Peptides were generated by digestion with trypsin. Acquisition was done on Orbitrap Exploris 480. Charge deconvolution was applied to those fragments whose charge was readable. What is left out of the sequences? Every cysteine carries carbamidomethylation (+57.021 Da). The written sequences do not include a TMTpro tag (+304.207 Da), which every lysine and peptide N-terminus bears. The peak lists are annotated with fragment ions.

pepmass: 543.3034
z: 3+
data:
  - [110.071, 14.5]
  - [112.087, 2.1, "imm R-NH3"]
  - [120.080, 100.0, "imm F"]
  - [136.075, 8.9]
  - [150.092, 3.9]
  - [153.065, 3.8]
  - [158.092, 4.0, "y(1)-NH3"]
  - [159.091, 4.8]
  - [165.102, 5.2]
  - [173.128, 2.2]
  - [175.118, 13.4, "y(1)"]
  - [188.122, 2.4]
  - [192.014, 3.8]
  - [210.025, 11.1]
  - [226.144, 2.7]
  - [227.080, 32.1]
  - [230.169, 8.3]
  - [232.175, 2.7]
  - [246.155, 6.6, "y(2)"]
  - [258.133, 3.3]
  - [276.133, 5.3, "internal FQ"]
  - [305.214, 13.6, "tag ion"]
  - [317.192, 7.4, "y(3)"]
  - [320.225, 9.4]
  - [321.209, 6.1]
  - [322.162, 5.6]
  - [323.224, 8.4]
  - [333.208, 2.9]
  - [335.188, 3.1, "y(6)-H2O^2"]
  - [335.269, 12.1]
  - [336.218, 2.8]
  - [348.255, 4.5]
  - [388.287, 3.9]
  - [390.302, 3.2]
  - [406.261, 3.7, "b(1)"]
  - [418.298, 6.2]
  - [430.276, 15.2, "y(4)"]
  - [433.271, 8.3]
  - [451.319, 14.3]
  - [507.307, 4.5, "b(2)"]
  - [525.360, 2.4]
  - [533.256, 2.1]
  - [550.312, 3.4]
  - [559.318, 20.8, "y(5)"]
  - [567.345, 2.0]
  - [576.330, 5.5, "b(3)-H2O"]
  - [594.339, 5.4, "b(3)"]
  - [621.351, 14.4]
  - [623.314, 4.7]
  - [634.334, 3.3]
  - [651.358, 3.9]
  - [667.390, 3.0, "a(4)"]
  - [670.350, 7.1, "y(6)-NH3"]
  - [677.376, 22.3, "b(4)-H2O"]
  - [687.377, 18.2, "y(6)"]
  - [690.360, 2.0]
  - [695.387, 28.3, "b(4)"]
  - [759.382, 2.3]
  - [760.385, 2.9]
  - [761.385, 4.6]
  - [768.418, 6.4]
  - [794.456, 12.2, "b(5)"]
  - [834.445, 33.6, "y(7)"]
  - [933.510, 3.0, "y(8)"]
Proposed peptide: TTSTVFQELAAR
Conf.: 0.99
Also possible: n/a
Mods: only the fixed ones
Chemical formula: C65[13C]7H119N17[15N]2O23
Calculated monoisotopic mass: 1626.8902 Da
Intensity explained: 57%
Residues the ladder does not order: none